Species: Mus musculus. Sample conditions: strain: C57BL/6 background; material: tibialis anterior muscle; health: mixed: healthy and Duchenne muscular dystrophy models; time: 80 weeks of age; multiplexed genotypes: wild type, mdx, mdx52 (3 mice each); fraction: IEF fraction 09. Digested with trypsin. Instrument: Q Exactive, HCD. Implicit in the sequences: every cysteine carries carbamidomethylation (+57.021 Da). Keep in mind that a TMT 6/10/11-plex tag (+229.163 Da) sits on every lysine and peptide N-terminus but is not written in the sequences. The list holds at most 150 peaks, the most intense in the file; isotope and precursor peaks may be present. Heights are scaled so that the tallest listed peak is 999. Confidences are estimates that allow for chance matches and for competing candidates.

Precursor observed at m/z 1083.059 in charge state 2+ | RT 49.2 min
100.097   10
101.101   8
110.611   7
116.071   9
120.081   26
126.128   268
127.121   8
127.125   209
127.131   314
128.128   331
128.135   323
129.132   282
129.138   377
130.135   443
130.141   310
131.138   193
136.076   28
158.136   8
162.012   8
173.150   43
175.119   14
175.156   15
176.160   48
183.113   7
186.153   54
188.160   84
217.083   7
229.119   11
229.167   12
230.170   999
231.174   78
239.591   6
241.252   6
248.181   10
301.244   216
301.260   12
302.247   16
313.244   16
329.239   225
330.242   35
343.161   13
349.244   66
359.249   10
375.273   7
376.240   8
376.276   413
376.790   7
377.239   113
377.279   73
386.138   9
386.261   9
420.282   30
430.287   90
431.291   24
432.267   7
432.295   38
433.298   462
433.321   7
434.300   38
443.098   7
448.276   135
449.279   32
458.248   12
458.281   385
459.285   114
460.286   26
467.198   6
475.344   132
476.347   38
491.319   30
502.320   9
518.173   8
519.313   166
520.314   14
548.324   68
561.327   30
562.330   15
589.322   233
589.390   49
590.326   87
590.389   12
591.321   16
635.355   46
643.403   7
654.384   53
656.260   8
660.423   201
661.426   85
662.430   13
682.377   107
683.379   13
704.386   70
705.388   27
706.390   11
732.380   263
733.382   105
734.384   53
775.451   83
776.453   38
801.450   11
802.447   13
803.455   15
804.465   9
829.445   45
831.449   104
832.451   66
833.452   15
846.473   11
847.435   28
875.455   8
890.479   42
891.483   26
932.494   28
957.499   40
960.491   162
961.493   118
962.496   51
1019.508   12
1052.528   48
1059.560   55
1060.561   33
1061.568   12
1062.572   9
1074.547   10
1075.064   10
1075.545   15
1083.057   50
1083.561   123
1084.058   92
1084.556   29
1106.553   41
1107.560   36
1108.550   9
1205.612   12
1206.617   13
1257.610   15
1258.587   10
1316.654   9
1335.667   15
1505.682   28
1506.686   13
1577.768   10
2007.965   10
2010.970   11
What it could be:
1. VEME[Methyl]VEVSEDDANVK | fairly high, 90%
Calculated monoisotopic mass: 2164.0975 Da
Backbone bonds with an ion: 13 of 14
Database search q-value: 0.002
Protein match: Myosin-binding protein C, slow-type (Mybpc1, A0A571BEN1)
Precursor neutral mass: 2164.103 Da
Order not fixed by the main ion series: S8-E9
Ion assignments:
126.128 → reporter
127.121 → reporter
127.125 → reporter
127.131 → reporter
128.128 → reporter
128.135 → reporter
129.132 → reporter
129.138 → reporter
130.135 → reporter
130.141 → reporter
131.138 → reporter
217.083 → internal SE
229.119 → internal VE
230.170 → tag ion
231.174 → tag ion isotope
301.244 → a1
302.247 → a1 isotope
329.239 → b1
330.242 → b1 isotope
359.249 → y1-NH3
376.276 → y1
377.279 → y1 isotope
430.287 → a2
431.291 → a2 isotope
458.281 → b2
459.285 → b2 isotope
460.286 → b2 2nd isotope
475.344 → y2
476.347 → y2 isotope
561.327 → a3
562.330 → a3 isotope
589.322 → b3
589.390 → y3
590.326 → b3 isotope
590.389 → y3 isotope
643.403 → y4-NH3
660.423 → y4
661.426 → y4 isotope
662.430 → y4 2nd isotope
704.386 → a4
705.388 → a4 isotope
706.390 → a4 2nd isotope
732.380 → b4
733.382 → b4 isotope
734.384 → b4 2nd isotope
775.451 → y5
776.453 → y5 isotope
803.455 → a5
804.465 → a5 isotope
831.449 → b5
832.451 → b5 isotope
833.452 → b5 2nd isotope
890.479 → y6
891.483 → y6 isotope
932.494 → a6
960.491 → b6
961.493 → b6 isotope
962.496 → b6 2nd isotope
1059.560 → b7
1060.561 → b7 isotope
1061.568 → b7 2nd isotope
1062.572 → b7 3rd isotope
1074.547 → precursor-NH3 2+
1083.057 → precursor 2+
1083.561 → precursor 2+ isotope
1084.058 → precursor 2+ 2nd isotope
1084.556 → precursor 2+ 3rd isotope
1106.553 → y8
1107.560 → y8 isotope
1205.612 → y9
1206.617 → y9 isotope
1316.654 → y10-H2O
1505.682 → b11
1506.686 → b11 isotope